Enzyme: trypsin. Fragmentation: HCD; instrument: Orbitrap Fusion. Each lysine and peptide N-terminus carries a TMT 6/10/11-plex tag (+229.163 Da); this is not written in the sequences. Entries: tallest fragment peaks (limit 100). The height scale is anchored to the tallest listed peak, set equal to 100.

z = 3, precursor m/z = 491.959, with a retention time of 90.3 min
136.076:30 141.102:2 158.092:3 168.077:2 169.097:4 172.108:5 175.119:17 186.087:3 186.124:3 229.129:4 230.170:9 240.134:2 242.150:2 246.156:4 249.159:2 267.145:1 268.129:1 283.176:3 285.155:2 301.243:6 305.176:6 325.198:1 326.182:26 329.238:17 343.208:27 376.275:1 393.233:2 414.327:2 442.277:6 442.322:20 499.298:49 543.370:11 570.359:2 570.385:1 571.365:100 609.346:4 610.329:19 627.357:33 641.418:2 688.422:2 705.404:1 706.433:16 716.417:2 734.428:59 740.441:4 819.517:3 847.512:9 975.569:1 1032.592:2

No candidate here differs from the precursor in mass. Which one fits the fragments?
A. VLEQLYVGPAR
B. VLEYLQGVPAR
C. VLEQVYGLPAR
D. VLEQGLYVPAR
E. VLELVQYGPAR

Option B: VLEYLQGVPAR. Matched ions (b and y): 9 for A, 15 for B, 7 for C, 9 for D and 7 for E.

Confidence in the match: 99%
Interpreted peaks: 136.076 (imm. Y), 141.102 (int. PA-CO), 158.092 (y1-NH3), 169.097 (int. PA), 172.108 (y3++), 175.119 (y1), 186.087 (int. QG), 229.129 (y2-NH3), 230.170 (tag ion), 242.150 (int. LQ), 246.156 (y2), 285.155 (int. QGV), 301.243 (a1), 325.198 (y3-H2O), 326.182 (y3-NH3), 329.238 (b1), 343.208 (y3), 414.327 (a2), 442.277 (y4), 442.322 (b2), 499.298 (y5), 543.370 (a3), 571.365 (b3), 610.329 (y6-NH3), 627.357 (y6), 706.433 (a4), 716.417 (b4-H2O), 734.428 (b4), 740.441 (y7), 819.517 (a5), 847.512 (b5), 975.569 (b6), 1032.592 (b7)